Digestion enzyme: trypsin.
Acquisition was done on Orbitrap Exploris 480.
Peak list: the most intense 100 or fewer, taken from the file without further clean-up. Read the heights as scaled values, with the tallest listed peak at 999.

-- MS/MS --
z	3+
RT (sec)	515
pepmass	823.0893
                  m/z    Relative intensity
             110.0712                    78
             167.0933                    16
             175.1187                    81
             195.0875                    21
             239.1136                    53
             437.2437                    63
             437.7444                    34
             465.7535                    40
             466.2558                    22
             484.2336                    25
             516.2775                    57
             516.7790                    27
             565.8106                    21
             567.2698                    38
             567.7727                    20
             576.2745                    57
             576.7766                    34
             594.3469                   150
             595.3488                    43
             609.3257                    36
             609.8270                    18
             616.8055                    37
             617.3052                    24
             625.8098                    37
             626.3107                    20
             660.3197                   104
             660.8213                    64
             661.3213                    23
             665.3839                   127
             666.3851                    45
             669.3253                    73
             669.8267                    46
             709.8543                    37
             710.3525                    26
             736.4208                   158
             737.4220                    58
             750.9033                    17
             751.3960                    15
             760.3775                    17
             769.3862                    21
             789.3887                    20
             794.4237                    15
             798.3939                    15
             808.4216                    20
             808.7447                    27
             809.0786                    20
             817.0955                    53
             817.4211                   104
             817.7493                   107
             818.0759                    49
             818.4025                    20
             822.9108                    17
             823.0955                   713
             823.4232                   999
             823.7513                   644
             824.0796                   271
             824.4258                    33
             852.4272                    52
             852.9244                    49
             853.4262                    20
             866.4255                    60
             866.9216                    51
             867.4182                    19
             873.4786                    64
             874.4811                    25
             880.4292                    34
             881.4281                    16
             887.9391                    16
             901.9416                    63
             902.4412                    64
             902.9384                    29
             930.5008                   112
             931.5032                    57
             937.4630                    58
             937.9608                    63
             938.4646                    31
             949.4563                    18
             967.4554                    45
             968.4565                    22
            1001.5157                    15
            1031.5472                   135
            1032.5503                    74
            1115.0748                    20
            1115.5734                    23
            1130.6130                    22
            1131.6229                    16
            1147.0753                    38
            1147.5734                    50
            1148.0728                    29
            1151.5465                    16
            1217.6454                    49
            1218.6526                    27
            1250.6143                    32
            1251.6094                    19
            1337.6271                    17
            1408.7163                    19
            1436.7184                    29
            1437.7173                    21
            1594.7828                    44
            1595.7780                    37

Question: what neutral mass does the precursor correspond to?
Subtract 1.00728 from the m/z and multiply the result by 3: 2466.246 Da.

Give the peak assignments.
110.0712 (immonium H) | 167.0933 (GH-CO internal) | 175.1187 (y1) | 195.0875 (GH internal) | 239.1136 (b2) | 437.2437 (y8 2+) | 437.7444 (y8 2+ M+1) | 465.7535 (y9 2+) | 466.2558 (y9 2+ M+1) | 484.2336 (b8 2+) | 516.2775 (y10 2+) | 516.7790 (y10 2+ M+1) | 565.8106 (y11 2+) | 567.2698 (b10-H2O 2+) | 567.7727 (b10-H2O 2+ M+1) | 576.2745 (b10 2+) | 576.7766 (b10 2+ M+1) | 594.3469 (y5) | 595.3488 (y5 M+1) | 609.3257 (y12 2+) | 609.8270 (y12 2+ M+1) | 616.8055 (b11-H2O 2+) | 617.3052 (b11-H2O 2+ M+1) | 625.8098 (b11 2+) | 626.3107 (b11 2+ M+1) | 660.3197 (b12-H2O 2+) | 660.8213 (b12-H2O 2+ M+1) | 661.3213 (b12-H2O 2+ M+2) | 665.3839 (y6) | 666.3851 (y6 M+1) | 669.3253 (b12 2+) | 669.8267 (b12 2+ M+1) | 709.8543 (b13-H2O 2+) | 710.3525 (b13-H2O 2+ M+1) | 736.4208 (y7) | 737.4220 (y7 M+1) | 750.9033 (y15 2+) | 760.3775 (b14-H2O 2+) | 769.3862 (b14 2+) | 789.3887 (b15-NH3 2+) | 794.4237 (y16 2+) | 817.0955 (prec-H2O 3+) | 817.4211 (prec-NH3 3+) | 817.7493 (prec-NH3 3+ M+1) | 852.4272 (a7) | 853.4262 (a7 M+1) | 866.4255 (b16 2+) | 866.9216 (b16 2+ M+1) | 867.4182 (b16 2+ M+2) | 873.4786 (y8) | 874.4811 (y8 M+1) | 880.4292 (b7) | 881.4281 (b7 M+1) | 901.9416 (b17 2+) | 902.4412 (b17 2+ M+1) | 902.9384 (b17 2+ M+2) | 930.5008 (y9) | 931.5032 (y9 M+1) | 937.4630 (b18 2+) | 937.9608 (b18 2+ M+1) | 938.4646 (b18 2+ M+2) | 949.4563 (b8-H2O) | 967.4554 (b8) | 968.4565 (b8 M+1) | 1031.5472 (y10) | 1032.5503 (y10 M+1) | 1115.0748 (y21 2+) | 1115.5734 (y21 2+ M+1) | 1130.6130 (y11) | 1131.6229 (y11 M+1) | 1147.0753 (b22 2+) | 1147.5734 (b22 2+ M+1) | 1148.0728 (b22 2+ M+2) | 1151.5465 (b10) | 1217.6454 (y12) | 1218.6526 (y12 M+1) | 1250.6143 (b11) | 1251.6094 (b11 M+1) | 1337.6271 (b12) | 1408.7163 (a13) | 1436.7184 (b13) | 1437.7173 (b13 M+1) | 1594.7828 (b15) | 1595.7780 (b15 M+1)

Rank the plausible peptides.
THLDRQESPSVSVTGHAAPGHKR (secure)

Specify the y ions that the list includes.
y1, y5, y6, y7, y8, y9, y10, y11, y12, y15, y16 and y21.

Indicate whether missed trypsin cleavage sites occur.
Cleavage was missed after R5 and K22, for a total of 2.

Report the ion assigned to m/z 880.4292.
The annotation at m/z 880.4292 is b7, which stands for the first 7 residues (THLDRQE), charge 1+.

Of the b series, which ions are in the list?
b2, b7, b8, b10, b11, b12, b13, b14, b15, b16, b17, b18 and b22.